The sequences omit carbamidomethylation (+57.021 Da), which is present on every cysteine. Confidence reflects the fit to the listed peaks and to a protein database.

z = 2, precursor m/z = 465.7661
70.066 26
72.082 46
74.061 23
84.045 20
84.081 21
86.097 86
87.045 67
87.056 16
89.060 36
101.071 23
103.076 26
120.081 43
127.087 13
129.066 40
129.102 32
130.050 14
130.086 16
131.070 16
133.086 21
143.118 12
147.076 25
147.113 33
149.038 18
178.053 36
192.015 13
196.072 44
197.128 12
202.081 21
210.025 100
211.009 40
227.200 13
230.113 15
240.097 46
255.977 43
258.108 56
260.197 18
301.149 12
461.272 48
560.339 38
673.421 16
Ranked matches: {"(fo)-TQLVSNLK": "very likely"}
Mods: formylation on the N-terminus | Calculated mass: 929.5182 Da | Explained intensity: 46% | Cleavages seen: 6 of 7 | Organism: Mus musculus | Order not shown by the fragments: S5-N6
Labelled peaks:
mz,ion
72.082,immonium V
74.061,immonium T
84.045,immonium Q-NH3
84.081,immonium K-NH3
86.097,immonium L/I
87.056,immonium N
101.071,immonium Q
129.102,y1-H2O
130.050,b1
130.086,y1-NH3
147.113,y1
230.113,a2
240.097,b2-H2O
258.108,b2
260.197,y2
301.149,int. VSN
461.272,y4
560.339,y5
673.421,y6

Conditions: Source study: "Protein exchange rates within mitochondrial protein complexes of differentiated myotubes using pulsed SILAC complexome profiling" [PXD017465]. The sample was sourced from Mus musculus. Experimental condition: strain: C2C12; material: differentiated myotubes, mitochondrial fraction; treatment: pulsed SILAC heavy arginine and lysine; time: 7 hours labelling. The enzyme used for digestion was trypsin. Fragmentation was carried out by HCD, with Q Exactive as the instrument.